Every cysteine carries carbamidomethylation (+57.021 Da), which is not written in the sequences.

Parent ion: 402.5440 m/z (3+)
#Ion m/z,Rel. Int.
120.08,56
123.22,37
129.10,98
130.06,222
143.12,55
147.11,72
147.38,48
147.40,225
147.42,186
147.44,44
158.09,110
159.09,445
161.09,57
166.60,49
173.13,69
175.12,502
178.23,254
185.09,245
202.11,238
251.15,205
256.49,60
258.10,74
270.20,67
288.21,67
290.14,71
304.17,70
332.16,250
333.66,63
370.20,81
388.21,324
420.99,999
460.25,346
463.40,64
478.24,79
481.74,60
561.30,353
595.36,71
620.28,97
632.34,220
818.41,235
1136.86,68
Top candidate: IHHWATGLDR (0.99)
Modifications: none
Chemical formula: C54H80N18O14
Precursor mass error: +0.0 ppm
Bond coverage: 7 of 9
Residues whose order the peaks leave open: I1-H2, G7-L8
Annotated peaks:
ion	m/z
y1	175.12
y2	290.14
y4	460.25
y5	561.30
y6	632.34
y7	818.41
y8^2	478.24
b2	251.15
b3	388.21
y1-NH3	158.09
b3-H2O	370.20
immonium W	159.09

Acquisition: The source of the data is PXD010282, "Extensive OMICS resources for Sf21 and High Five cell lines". The study's record names Spodoptera frugiperda and Trichoplusia ni. Sample conditions: strain: High Five; material: cells; extract: tryptic peptides, high pH reversed-phase prefractionated; method: MaxQuant Andromeda peak list, HCD FTMS. Cleaved with trypsin. The software merged each recognised isotope cluster into one peak at charge 1.